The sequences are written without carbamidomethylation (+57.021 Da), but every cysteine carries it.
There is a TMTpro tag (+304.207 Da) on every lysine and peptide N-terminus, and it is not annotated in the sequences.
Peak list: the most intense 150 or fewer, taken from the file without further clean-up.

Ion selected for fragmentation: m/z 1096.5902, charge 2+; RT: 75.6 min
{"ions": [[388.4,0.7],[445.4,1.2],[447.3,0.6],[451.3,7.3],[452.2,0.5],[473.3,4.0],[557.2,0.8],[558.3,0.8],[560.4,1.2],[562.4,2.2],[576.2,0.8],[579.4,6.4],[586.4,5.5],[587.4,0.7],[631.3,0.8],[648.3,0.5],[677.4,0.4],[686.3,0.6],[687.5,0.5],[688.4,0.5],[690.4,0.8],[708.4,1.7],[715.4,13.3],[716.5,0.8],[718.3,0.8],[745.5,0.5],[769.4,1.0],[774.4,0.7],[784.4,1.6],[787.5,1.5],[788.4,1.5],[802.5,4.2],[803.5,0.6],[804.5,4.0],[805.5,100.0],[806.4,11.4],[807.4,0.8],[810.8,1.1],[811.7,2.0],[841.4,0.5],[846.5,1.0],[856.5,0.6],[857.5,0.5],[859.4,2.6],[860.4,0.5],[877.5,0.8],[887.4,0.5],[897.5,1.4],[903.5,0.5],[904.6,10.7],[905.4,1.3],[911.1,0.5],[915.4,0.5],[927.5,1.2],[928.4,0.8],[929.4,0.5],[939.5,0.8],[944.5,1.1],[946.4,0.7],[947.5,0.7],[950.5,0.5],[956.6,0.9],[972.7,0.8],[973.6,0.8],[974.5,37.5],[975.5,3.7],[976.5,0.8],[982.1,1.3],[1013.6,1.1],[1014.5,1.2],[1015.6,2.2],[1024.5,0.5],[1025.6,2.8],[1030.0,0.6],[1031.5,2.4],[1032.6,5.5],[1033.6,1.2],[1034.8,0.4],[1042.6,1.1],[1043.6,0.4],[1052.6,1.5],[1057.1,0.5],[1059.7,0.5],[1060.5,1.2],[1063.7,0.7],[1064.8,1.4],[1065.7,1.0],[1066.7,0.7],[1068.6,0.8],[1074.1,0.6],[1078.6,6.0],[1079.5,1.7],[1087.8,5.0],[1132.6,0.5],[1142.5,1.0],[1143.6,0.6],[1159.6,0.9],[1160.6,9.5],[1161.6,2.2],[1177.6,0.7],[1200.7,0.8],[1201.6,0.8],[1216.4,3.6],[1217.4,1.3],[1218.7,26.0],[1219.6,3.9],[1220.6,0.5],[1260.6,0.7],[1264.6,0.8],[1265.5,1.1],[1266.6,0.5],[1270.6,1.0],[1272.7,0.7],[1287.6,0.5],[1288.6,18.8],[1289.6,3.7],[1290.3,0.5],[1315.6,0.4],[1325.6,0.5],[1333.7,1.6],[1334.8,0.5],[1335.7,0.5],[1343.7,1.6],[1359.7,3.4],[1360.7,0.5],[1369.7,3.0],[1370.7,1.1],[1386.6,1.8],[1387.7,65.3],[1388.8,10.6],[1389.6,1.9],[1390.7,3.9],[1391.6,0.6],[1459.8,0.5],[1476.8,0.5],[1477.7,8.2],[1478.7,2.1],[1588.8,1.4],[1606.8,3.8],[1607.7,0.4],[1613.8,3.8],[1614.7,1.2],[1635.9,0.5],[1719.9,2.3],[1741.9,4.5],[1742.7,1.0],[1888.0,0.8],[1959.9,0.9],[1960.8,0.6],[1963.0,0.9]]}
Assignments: 451.3: y1, 579.4: y2, 805.5: y4, 904.6: y5, 1032.6: y6, 1218.7: y8, 1390.7: y10, 1477.7: y11, 1606.8: y12, 1719.9: y13, 473.3: b2, 586.4: b3, 715.4: b4, 802.5: b5, 859.4: b6, 974.5: b7, 1031.5: b8, 1160.6: b9, 1288.6: b10, 1387.7: b11, 1613.8: b13, 1741.9: b14, 562.4: y2-NH3, 1015.6: y6-NH3, 1369.7: b11-H2O, 1359.7: a11, 1087.8: p-H2O 2+, 452.2: y1 iso1, 587.4: b3 iso1, 716.5: b4 iso1, 803.5: b5 iso1, 806.4: y4 iso1, 860.4: b6 iso1, 905.4: y5 iso1, 975.5: b7 iso1, 1033.6: y6 iso1, 1219.6: y8 iso1, 1289.6: b10 iso1, 1388.8: b11 iso1, 1391.6: y10 iso1, 1478.7: y11 iso1, 1607.7: y12 iso1, 1614.7: b13 iso1, 1742.7: b14 iso1
Interpretation: PALESGDGEQVPEQK
Reliability: 99%
Also possible: none
Modified residues: only the fixed ones
Chemical formula: C82[13C]14H156N20[15N]4O33
Precursor error: +1.9 ppm
Intensity explained: 79%
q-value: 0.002
Measured neutral mass: 2191.166 Da
Order not fixed by the main ion series: P1-A2, P12-E13

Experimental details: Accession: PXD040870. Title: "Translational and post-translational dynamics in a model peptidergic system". Derived from Rattus norvegicus. Recorded for this sample: strain: Sprague Dawley; material: supraoptic nucleus (neuronal cell bodies); group: treatments mixed within TMT plex: control and 48 h water deprivation; fraction: 12. Enzymatic digestion was performed using trypsin. Fragment spectra were generated by CID and measured on Orbitrap Fusion Lumos. The fragment scans are low resolution (about ±0.5 m/z).